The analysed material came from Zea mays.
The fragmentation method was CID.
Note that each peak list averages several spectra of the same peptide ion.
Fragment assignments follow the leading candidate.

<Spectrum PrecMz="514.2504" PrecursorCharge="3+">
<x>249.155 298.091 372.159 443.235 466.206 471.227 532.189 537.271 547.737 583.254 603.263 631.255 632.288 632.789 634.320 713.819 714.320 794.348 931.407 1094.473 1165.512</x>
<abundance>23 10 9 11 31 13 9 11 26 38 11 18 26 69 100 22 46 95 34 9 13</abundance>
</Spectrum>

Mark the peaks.
249.155: a2+; 298.091: int. HC[Carbamidomethyl]; 372.159: int. AYH; 466.206: y7++; 471.227: int. VAYH; 532.189: int. AYHC[Carbamidomethyl]; 537.271: y4+; 547.737: y8++; 583.254: y9++; 632.789: y10++; 634.320: y5+; 714.320: y11++; 794.348: y6+; 931.407: y7+; 1094.473: y8+; 1165.512: y9+

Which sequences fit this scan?
LYVAYHC[Carbamidomethyl]PYAQR
Reliability: 0.99

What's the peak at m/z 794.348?
The ion at m/z 794.348 is y6+, corresponding to the last 6 residues (CPYAQR), charge 1+.

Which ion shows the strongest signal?
The peak at m/z 634.320 belongs to y5+, i.e. the last 5 residues (PYAQR), charge 1+.

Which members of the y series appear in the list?
y4, y5, y6, y7, y8, y9, y10 and y11.